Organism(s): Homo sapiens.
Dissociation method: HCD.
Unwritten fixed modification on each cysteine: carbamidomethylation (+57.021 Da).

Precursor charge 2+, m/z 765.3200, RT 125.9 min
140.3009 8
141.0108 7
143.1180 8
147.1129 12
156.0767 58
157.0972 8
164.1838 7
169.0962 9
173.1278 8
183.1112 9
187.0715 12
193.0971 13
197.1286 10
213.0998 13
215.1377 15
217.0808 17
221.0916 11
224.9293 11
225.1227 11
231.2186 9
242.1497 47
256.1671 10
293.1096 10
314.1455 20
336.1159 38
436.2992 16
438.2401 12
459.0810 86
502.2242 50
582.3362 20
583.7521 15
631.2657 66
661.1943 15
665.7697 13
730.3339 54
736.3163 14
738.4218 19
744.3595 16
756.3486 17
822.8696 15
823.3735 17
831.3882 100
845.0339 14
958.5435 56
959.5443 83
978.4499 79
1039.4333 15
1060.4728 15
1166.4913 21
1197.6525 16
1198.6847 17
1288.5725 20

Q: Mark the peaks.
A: 831.3882 y8 | 978.4499 y9 | 631.2657 y6 | 156.0767 y1 | 730.3339 y7 | 502.2242 y5 | 336.1159 b3 | 314.1455 y3 | 213.0998 y2 | 193.0971 a2 | 221.0916 b2

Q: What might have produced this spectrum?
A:
1. YGDSEFTVQ(+0.98)STTGH [0.99]

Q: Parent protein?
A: Heterogeneous nuclear ribonucleoprotein F (HNRNPF, P52597), residues 276 to 289.

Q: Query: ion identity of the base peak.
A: Peak m/z 831.3882 -> y8: the last 8 residues (TVQSTTGH), charge 1+.

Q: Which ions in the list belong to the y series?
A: y1, y2, y3, y5, y6, y7, y8 and y9.

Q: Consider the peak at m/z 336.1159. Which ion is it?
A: The peak at m/z 336.1159 is b3: the first 3 residues (YGD), charge 1+.